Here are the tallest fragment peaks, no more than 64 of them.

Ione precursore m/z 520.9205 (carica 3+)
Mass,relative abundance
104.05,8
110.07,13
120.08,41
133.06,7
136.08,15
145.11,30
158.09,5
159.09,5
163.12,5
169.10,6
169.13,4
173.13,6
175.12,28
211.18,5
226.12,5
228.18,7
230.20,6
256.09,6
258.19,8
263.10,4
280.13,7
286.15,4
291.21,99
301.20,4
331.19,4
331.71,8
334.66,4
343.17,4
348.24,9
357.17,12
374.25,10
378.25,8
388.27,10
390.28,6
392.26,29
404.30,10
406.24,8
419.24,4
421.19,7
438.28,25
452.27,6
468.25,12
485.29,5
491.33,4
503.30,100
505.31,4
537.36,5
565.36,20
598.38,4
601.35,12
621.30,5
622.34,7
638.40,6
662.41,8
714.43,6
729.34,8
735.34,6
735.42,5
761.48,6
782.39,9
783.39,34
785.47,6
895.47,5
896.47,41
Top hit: (+144.10)-WHMNLNSLMDR
Conf.: highly likely, 90%
Molecular formula: C64[13C]3H105N20[15N]O18S2; Calculated mass: 1559.7459 Da; Mass error: -4.0 ppm; Explained intensity: 17%; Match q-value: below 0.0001; Source protein: Endonuclease domain-containing 1 protein (Endod1, Q8C522); Protein positions: 174-184; Taxon: Mus musculus; Observed mass: 1559.740 Da; Order not shown by the fragments: M3-N4, S7-L8, M9-D10
Fragment ions:
  104.05 imm(M)
  110.07 imm(H)
  145.11 whole tag
  158.09 y1-NH3
  159.09 imm(W)
  175.12 y1
  331.19 b1
  357.17 b4(2+)
  421.19 y3
  468.25 b2
  621.30 y5
  735.34 y6

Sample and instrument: The sample originates from Mus musculus. Sample details: material: sperm; itraq mix: Cmtm4 knockout and wild type. The digesting enzyme was trypsin. Spectra were acquired on Q Exactive.